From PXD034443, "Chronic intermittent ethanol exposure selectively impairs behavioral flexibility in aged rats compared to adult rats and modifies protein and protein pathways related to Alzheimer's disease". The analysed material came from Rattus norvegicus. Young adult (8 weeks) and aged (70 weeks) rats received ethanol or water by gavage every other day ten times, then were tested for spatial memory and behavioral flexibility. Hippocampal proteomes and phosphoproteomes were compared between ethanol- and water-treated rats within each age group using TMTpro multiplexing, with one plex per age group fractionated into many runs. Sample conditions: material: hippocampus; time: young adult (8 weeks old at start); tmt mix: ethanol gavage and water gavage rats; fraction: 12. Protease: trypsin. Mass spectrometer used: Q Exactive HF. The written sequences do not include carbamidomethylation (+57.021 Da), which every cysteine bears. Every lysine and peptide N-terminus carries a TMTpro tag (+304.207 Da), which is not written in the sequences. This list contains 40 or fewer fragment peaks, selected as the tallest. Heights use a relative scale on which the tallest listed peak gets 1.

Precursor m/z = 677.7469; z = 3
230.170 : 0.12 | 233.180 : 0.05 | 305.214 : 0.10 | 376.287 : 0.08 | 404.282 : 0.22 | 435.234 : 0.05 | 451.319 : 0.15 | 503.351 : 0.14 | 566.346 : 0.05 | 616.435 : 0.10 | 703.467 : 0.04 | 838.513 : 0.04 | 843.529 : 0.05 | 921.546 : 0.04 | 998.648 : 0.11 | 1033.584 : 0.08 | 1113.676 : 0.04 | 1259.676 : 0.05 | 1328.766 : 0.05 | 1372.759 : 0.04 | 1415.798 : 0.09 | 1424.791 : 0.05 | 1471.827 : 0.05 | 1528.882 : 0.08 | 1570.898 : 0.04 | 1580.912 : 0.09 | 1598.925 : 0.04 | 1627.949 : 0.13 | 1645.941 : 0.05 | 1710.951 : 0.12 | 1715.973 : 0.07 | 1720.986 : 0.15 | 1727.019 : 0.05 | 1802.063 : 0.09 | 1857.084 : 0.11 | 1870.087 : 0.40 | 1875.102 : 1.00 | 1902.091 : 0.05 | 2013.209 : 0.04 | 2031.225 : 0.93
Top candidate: VVLSSQDKDK
Conf.: 99%
PTMs: only the fixed ones | Formula: C71[13C]21H158N16[15N]6O27 | Mass error: -0.2 ppm | Matched intensity: 47% | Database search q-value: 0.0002 | From protein: Nodal modulator 1 (Nomo1, D3ZSA9) | Taxon: Rattus norvegicus | Neutral mass: 2030.219 Da | Order taken from the database: S5-Q6
Fragment matches: 2031.225 [precursor], 404.282 [b1], 451.319 [y1], 503.351 [b2], 1627.949 [y9], 998.648 [y3], 305.214 [intact tag], 616.435 [b3], 1580.912 [b9], 1415.798 [y7], 1528.882 [y8], 1033.584 [b7], 376.287 [a1], 566.346 [y2], 1328.766 [y6], 703.467 [b4], 1113.676 [y4]